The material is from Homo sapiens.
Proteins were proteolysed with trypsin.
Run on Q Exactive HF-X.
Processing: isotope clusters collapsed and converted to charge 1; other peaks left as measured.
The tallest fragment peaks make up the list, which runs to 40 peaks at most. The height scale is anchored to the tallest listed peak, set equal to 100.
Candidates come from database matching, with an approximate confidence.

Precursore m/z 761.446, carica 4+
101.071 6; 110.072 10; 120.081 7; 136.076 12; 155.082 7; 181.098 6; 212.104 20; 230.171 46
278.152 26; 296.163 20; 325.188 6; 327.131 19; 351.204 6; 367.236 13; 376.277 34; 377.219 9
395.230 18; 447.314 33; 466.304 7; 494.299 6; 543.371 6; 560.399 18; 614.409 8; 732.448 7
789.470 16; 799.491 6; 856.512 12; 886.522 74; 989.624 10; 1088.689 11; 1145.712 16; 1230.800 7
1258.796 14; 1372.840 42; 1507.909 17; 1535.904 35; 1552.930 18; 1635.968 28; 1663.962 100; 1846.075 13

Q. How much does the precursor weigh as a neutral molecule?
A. The neutral mass is 3041.755 Da, from (m/z − 1.00728) × 4.

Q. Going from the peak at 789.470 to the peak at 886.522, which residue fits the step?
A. Between the peaks lies a gap of 97.052, matching proline (P), for which the residue mass is 97.053.

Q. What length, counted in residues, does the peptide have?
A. Residue count: 23.

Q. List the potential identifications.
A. (tmt)-PTGFK(tmt)VGINYQPPTVVPGGDLAK(tmt)
Certainty: confident, 99%

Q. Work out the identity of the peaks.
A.
Q immonium 101.071
F immonium 120.081
Y immonium 136.076
int. PG 155.082
int. PGG 212.104
tag ion 230.171
int. PPT-18 278.152
int. PPT 296.163
int. PGGD 327.131
y1 376.277
int. PPTV 395.230
y2 447.314
int. PPTVV 494.299
y3-17 543.371
y3 560.399
y5 732.448
y6 789.470
y7 886.522
b5 989.624
b6 1088.689
b7 1145.712
a8 1230.800
b8 1258.796
b9 1372.840
a10 1507.909
b10 1535.904
a11 1635.968
b11 1663.962

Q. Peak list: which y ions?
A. y1, y2, y3, y5, y6 and y7.